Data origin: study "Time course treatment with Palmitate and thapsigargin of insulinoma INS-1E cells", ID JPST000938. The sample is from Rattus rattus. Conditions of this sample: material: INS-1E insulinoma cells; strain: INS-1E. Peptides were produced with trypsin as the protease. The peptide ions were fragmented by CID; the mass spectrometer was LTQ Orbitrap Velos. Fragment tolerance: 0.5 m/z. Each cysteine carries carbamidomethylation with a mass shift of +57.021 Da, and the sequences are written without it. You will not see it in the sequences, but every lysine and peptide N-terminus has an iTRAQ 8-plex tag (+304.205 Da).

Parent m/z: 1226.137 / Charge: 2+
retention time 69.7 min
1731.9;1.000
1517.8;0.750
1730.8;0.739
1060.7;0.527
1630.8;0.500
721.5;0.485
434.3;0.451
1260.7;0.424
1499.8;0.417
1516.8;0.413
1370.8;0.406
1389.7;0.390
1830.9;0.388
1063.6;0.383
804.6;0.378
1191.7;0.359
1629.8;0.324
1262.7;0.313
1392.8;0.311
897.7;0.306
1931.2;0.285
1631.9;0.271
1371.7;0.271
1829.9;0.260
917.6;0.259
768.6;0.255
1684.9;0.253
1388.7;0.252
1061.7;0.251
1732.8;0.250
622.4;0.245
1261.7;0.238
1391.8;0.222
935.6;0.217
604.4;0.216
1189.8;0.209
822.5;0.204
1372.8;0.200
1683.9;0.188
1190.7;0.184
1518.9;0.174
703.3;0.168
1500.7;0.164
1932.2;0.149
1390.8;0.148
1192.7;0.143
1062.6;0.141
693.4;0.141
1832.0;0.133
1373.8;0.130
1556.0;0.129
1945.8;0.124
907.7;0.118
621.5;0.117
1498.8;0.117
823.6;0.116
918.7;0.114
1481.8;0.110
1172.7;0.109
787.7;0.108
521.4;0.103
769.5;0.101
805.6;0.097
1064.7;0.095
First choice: ESTVTLQQAEYEFLSFVR (secure)
Modified residues: only the fixed ones
Chemical formula: C104[13C]7H171N26[15N]O35
Monoisotopic mass: 2450.2636 Da
Share of listed intensity explained: 63%
Backbone bonds with an ion: 13 of 17
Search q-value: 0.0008
Precursor neutral mass: 2450.259 Da
Peaks accounted for:
434.3	b1
521.4	b2
604.4	b3-H2O or y5-NH3
621.5	y5
622.4	b3
693.4	a4
703.3	b4-H2O
721.5	b4
768.6	y6
769.5	y6 13C
804.6	b5-H2O
805.6	b5-H2O 13C
822.5	b5
823.6	b5 13C
897.7	y7
907.7	a6
917.6	b6-H2O
918.7	b6-H2O 13C
935.6	b6
1060.7	y8
1061.7	y8 13C
1063.6	b7
1064.7	b7 13C
1189.8	y9
1190.7	y9 13C
1191.7	b8
1192.7	b8 13C
1260.7	y10
1261.7	y10 13C
1262.7	b9
1388.7	y11
1391.8	b10
1498.8	y12-H2O
1516.8	y12
1629.8	y13
1683.9	b12
1730.8	y14
1829.9	y15
1830.9	b13
1832.0	b13 13C
1931.2	y16
1932.2	y16 13C